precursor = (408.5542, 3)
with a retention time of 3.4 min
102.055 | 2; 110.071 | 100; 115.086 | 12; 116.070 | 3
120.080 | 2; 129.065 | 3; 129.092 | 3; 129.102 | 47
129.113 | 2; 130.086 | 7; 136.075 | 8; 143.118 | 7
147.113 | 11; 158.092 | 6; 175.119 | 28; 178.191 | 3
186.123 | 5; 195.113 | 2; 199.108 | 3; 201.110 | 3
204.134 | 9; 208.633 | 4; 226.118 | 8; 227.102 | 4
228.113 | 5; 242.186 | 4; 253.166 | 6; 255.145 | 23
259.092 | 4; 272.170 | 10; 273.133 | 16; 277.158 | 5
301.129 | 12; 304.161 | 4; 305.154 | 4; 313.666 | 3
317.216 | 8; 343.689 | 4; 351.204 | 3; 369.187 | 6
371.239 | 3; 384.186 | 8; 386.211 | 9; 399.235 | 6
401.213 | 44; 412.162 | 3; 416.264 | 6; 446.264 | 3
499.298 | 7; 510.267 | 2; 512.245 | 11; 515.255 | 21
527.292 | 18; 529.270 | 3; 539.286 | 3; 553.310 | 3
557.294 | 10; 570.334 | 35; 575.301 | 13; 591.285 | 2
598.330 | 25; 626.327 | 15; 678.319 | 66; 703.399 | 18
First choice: IREQAPQPER
Estimated confidence: secure
Chemical formula: C51H86N18O17; Theoretical neutral mass: 1222.6418 Da; Precursor error: -0.9 ppm; Cleavages seen: 7 of 9; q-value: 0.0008; Order not fixed by the main ion series: I1-E3
Identified fragments: 175.119: y1, 304.161: y2, 401.213: y3, 201.110: y3++, 529.270: y4, 626.327: y5, 313.666: y5++, 399.235: b3, 527.292: b4, 598.330: b5, 158.092: y1-NH3, 384.186: y3-NH3, 512.245: y4-NH3, 305.154: y5-NH3++, 253.166: b2-NH3, 510.267: b4-NH3, 255.145: b4-H2O++, 371.239: a3, 499.298: a4, 570.334: a5, 102.055: imm E, 129.113: imm R

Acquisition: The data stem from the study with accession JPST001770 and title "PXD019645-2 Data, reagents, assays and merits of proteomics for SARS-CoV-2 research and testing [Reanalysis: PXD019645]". Digestion was done with trypsin. MS/MS acquired on Orbitrap Fusion Lumos.